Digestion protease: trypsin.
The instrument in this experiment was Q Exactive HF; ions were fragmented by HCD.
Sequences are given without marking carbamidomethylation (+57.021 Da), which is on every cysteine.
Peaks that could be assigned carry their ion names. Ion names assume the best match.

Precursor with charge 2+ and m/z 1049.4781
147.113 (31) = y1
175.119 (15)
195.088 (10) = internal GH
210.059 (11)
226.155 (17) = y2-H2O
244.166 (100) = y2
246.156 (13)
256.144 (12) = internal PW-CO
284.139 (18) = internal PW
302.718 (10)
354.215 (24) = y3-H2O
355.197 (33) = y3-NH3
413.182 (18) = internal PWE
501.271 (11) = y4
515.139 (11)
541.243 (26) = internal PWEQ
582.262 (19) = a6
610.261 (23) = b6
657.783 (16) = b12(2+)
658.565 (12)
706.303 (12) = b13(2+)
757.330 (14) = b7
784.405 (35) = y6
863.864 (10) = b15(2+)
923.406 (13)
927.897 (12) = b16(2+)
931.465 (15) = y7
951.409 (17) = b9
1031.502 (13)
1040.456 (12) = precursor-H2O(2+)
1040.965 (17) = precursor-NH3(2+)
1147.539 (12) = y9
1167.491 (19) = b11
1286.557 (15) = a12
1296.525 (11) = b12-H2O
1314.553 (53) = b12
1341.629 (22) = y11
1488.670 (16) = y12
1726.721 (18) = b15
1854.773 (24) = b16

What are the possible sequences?
TAENGHFGHSEFPWEQPK [99%]

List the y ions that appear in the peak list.
y1, y2, y4, y6, y7, y9, y11 and y12.